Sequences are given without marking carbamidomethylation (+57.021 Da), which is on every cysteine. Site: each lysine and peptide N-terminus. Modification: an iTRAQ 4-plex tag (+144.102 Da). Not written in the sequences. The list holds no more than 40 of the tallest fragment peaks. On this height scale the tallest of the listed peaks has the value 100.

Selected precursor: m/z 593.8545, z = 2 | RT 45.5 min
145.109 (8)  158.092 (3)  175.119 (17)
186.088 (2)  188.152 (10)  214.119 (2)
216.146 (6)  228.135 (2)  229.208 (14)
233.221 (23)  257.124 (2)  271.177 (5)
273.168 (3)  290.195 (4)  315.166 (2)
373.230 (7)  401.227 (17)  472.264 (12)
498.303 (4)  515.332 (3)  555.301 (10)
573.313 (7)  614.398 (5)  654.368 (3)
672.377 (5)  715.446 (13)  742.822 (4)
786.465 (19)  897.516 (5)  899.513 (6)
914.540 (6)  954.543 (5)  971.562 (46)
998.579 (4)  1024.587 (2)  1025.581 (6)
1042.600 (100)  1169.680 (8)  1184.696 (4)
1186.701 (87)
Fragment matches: 175.119 y(1) | 515.332 y(4) | 614.398 y(5) | 715.446 y(6) | 914.540 y(8) | 971.562 y(9) | 216.146 b(1) | 273.168 b(2) | 401.227 b(3) | 472.264 b(4) | 573.313 b(5) | 672.377 b(6) | 899.513 b(8) | 158.092 y(1)-NH3 | 271.177 y(2)-NH3 | 498.303 y(4)-NH3 | 897.516 y(8)-NH3 | 954.543 y(9)-NH3 | 555.301 b(5)-H2O | 654.368 b(6)-H2O | 188.152 a(1) | 373.230 a(3) | 1186.701 p | 186.088 GQ internal | 214.119 VN internal | 228.135 NL internal | 257.124 GQA internal | 315.166 TVN internal | 145.109 intact tag
Leading candidate: AGQATVNLLR
Confidence: 0.99
Calculated mass: 1185.6952 Da | Backbone bonds with an ion: 8 of 9 | Measured neutral mass: 1185.694 Da | Residues whose order the peaks leave open: N7-L8

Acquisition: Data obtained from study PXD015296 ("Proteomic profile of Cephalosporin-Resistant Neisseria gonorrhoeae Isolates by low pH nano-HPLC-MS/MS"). Taxonomy: Neisseria gonorrhoeae. Conditions of this sample: material: cells; medium: GC agar; time: 20 h growth; extract: whole-cell lysate, tryptic peptides; itraq channels: reference strain ATCC 49226 (114) and three cephalosporin-resistant clinical isolates (115, 116, 117). The digestion used trypsin. The instrument was Q Exactive.